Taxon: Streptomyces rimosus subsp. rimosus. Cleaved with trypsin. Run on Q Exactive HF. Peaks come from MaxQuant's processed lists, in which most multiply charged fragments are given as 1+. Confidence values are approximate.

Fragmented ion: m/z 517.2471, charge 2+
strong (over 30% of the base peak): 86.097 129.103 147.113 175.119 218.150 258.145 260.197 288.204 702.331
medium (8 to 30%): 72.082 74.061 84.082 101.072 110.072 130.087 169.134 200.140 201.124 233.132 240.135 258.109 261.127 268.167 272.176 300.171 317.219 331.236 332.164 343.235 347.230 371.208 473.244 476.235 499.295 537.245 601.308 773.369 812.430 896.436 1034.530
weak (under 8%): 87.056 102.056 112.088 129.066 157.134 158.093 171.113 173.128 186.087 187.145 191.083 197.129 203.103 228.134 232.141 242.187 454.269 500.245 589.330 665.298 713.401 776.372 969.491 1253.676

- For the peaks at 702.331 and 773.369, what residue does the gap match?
  Gap of 71.038 observed, consistent with residue mass 71.037 for alanine (A).

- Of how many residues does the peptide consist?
  9 residues in total.

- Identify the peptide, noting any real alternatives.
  {"M(ox)LAPEAEEK": "99%"}

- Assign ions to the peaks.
  147.11 [y1], 86.10 [immonium L/I], 129.10 [y1-H2O], 258.15 [y2-H2O], 702.33 [y6], 233.13 [a2], 261.13 [b2], 84.08 [immonium K-NH3], 130.09 [y1-NH3], 773.37 [y7], 332.16 [b3], 476.24 [y4], 268.17 [b3-CH4SO], 197.13 [b2-CH4SO], 102.06 [immonium E]